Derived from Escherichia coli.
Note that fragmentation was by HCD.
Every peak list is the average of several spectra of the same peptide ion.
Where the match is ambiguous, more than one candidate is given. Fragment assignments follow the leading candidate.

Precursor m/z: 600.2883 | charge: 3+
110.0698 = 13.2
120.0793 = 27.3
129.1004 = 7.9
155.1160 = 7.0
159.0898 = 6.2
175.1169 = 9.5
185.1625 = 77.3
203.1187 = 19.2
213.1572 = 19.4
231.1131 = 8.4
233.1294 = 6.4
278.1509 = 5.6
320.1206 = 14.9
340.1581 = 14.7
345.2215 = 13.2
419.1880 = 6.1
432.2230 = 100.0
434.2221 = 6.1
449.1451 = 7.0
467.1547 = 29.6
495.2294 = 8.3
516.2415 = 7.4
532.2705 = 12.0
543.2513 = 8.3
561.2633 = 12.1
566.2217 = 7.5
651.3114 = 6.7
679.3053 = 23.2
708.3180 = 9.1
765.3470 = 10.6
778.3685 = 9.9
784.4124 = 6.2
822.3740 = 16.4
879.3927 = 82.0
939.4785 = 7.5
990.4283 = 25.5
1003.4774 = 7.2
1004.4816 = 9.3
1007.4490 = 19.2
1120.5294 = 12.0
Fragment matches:
Imm-F: 120.0793
y_1-H2O: 129.1004
a_2: 185.1625
b_2: 213.1572
y_2: 278.1509
int. N[Deamidated]GF: 320.1206
y_4: 432.2230
int. N[Deamidated]GFM[Oxidation]: 467.1547
y_10-H2O 2+: 495.2294
b_5: 532.2705
y_5-H2O: 543.2513
y_5: 561.2633
a_6: 651.3114
b_6: 679.3053
y_7: 765.3470
y_8: 822.3740
y_9: 879.3927
y_10-NH3: 990.4283
y_10: 1007.4490
y_11: 1120.5294
Leading candidate: VIN[Deamidated]GFM[Oxidation]IQGGGFEPGMK
Reliability: almost certain, 99%
Modifications: deamidation on N3 and oxidation on M6
Formula: C80H123N19O24S2
Matched intensity: 74%
Bonds covered: 10 of 16
Source protein: Peptidyl-prolyl cis-trans isomerase B (ppiB, P23869)
Residues: 44-60
Taxon: Escherichia coli
Stretches of unproven order: V1-I2, N3-F5, G11-F12, P14-G15, M16-K17